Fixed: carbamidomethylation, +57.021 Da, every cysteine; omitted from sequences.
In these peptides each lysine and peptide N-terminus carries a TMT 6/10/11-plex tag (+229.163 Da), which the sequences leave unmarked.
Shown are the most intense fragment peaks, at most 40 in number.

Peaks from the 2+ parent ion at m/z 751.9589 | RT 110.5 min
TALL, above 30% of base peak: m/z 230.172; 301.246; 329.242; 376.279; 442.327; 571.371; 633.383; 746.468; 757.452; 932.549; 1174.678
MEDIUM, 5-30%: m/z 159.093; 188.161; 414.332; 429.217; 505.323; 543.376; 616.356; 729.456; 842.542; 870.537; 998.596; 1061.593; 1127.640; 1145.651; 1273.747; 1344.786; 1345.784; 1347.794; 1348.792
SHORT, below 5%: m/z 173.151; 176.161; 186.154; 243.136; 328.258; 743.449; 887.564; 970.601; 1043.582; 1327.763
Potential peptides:
1. VLEWLQEK (confidence 99%)
Modifications: only the fixed ones
Formula: C65[13C]8H117N13[15N]2O18
Mass error: +8.1 ppm
Bond coverage: 7 of 7
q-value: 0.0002
Protein match: NMT1/THI5 like domain protein (Dhaf_2659, B8FW73)
Measured neutral mass: 1501.903 Da
Peak assignments: 230.17 [intact tag]; 571.37 [b3]; 329.24 [b1]; 757.45 [b4]; 301.25 [a1]; 633.38 [y3]; 746.47 [y4]; 376.28 [y1]; 1174.68 [y7]; 932.55 [y5]; 442.33 [b2]; 870.54 [b5]; 505.32 [y2]; 1061.59 [y6]; 729.46 [a4]; 998.60 [b6]; 543.38 [a3]; 1127.64 [b7]; 616.36 [y3-NH3]; 159.09 [imm W]; 429.22 [int LEW]; 842.54 [a5]; 414.33 [a2]; 1043.58 [y6-H2O]; 970.60 [a6]; 743.45 [prec-NH3++]; 243.14 [int LE]

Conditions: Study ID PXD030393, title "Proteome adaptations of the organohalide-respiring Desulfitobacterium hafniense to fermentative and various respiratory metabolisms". Sample organism: Desulfitobacterium hafniense DCB-2. Sample conditions: strain: DCB-2; material: cells; extract: OFF-Gel peptide fraction; fraction: 02. The digest was prepared with trypsin. Fragment spectra were generated by HCD and measured on Orbitrap Fusion Lumos.